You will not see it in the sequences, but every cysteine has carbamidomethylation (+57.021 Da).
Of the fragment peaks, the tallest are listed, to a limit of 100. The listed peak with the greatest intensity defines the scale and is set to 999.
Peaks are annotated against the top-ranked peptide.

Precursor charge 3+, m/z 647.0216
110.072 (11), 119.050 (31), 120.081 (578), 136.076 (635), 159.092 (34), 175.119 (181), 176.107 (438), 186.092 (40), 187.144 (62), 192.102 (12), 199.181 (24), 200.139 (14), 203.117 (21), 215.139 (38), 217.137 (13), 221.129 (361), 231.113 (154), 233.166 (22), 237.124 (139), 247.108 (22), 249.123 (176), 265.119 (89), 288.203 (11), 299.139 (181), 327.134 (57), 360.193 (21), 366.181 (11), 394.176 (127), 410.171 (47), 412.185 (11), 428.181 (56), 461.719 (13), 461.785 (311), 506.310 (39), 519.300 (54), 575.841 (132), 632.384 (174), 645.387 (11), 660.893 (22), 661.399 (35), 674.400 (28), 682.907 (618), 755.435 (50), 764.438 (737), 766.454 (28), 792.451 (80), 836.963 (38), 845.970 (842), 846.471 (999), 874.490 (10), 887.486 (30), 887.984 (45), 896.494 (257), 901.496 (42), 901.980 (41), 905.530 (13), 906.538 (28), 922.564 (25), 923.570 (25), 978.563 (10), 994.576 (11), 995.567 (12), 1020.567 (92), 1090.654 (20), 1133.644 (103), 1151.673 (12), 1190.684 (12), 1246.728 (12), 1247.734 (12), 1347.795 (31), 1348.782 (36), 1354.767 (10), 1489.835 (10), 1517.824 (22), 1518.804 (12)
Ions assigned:
mz,ion
120.08,immonium F
136.08,immonium Y
175.12,y1
187.14,int(TI-CO)
215.14,int(TI)
221.13,a2
231.11,b2-H2O
237.12,int(TY-CO)
247.11,int(TY-H2O)
249.12,b2
265.12,int(TY)
288.20,y2
299.14,int(YY-CO)
327.13,int(YY)
394.18,b3-H2O
410.17,int(TYY-H2O)
412.19,b3
428.18,int(TYY)
461.79,y7 2+
506.31,y4
519.30,y8 2+
575.84,y9 2+
632.38,y10 2+
645.39,y5-NH3
674.40,y11-NH3 2+
682.91,y11 2+
755.44,y12-H2O 2+
764.44,y12 2+
792.45,y6-NH3
836.96,y13-H2O 2+
845.97,y13 2+
846.47,y13 2+ iso1
887.49,y14-H2O 2+
887.98,y14-NH3 2+
896.49,y14 2+
905.53,y7-NH3
922.56,y7
923.57,y7 iso1
1020.57,y8-NH3
1133.64,y9-NH3
1246.73,y10-NH3
1247.73,y10-NH3 iso1
Putative IDs:
1) FTYYTILDIFRFALR: very strong, 99%
Bonds covered: 11 of 14
Source protein: FAS-associated factor 2 (FAF2, Q96CS3)
Protein positions: 105-119
Taxon: Homo sapiens
Neutral mass: 1938.043 Da

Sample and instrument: Sample origin: Homo sapiens. Digestion protease: trypsin. Peptides were fragmented with HCD.